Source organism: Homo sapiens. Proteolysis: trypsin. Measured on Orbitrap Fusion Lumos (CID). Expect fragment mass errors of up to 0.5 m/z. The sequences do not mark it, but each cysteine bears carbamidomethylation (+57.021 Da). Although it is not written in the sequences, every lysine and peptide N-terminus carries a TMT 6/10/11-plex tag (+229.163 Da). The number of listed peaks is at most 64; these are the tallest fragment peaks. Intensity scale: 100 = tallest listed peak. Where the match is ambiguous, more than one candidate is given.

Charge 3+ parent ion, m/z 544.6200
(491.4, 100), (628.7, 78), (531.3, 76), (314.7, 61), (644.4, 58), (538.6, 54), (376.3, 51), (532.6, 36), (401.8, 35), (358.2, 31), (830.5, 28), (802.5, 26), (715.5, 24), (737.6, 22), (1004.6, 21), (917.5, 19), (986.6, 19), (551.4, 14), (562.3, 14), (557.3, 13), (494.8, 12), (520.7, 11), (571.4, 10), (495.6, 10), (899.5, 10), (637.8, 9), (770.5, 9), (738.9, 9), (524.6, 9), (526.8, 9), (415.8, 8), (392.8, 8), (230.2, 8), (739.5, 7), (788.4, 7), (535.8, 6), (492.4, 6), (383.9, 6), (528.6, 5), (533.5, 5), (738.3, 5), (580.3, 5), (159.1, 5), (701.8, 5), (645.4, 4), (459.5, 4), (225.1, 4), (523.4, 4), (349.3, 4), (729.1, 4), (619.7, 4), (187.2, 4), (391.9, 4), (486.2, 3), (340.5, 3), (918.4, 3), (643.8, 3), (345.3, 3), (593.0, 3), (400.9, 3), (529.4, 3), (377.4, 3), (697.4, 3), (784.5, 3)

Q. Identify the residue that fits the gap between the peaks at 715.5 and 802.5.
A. The step is 87.0; serine (S) has residue mass 87.0 and matches it.

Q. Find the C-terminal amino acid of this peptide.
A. K (lysine).

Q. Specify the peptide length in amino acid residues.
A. Residues: 10.

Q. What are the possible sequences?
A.
1. DADLWSSHDK: 99%

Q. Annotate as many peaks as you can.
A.
immonium W	159.1
y_3(2+)	314.7
b_1	345.3
y_4(2+) or y_1-18	358.2
y_1	376.3
y_1 iso1	377.4
y_5-18(2+)	392.8
y_5(2+)	401.8
b_5(2+)	415.8
b_6(2+)	459.5
y_2	491.4
y_2 iso1	492.4
y_6(2+)	494.8
b_3	531.3
p-18(3+)	538.6
y_7(2+)	551.4
b_8-18(2+)	562.3
b_8(2+)	571.4
b_9(2+) or y_3	628.7
b_4 or y_9(2+)	644.4
y_4-18	697.4
y_4	715.5
y_5-18	784.5
y_5	802.5
b_5	830.5
b_6-18	899.5
b_6	917.5
b_6 iso1	918.4
b_7-18	986.6
b_7	1004.6